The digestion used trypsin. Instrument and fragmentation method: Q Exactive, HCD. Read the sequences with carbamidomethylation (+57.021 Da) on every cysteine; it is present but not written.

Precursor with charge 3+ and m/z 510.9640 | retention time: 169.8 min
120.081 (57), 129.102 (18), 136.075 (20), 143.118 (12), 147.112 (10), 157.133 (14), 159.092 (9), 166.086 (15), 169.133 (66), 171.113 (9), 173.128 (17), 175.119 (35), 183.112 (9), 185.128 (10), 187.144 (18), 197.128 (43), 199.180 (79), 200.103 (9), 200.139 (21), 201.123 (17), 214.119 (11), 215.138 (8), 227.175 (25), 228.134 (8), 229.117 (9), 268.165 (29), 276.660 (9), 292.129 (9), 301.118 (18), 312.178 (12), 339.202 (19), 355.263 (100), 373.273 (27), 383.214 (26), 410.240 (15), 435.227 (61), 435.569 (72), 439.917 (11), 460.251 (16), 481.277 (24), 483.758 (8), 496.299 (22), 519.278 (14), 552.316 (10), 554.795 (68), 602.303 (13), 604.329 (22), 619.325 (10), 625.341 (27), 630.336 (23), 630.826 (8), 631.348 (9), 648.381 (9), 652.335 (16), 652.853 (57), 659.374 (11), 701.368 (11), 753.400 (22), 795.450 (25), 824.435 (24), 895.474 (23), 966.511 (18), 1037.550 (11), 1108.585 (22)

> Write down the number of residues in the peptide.
15 residues.

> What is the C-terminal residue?
Arginine, R.

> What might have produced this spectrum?
- LLPVAAAAAQELAHR	99%

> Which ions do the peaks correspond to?
175.119 y1+, 199.180 a2+, 214.119 int. AAA, 227.175 b2+, 268.165 int. PVA, 312.178 y2+, 339.202 int. PVAA, 383.214 y3+, 410.240 int. PVAAA, 481.277 int. PVAAAA, 483.758 y9++, 496.299 y4+, 519.278 y10++, 554.795 y11++, 604.329 y12++, 625.341 y5+, 652.853 y13++, 753.400 y6+, 824.435 y7+, 895.474 y8+, 966.511 y9+, 1037.550 y10+, 1108.585 y11+

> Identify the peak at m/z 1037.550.
That peak, m/z 1037.550, is y10+: the last 10 residues (AAAAQELAHR), charge 1+.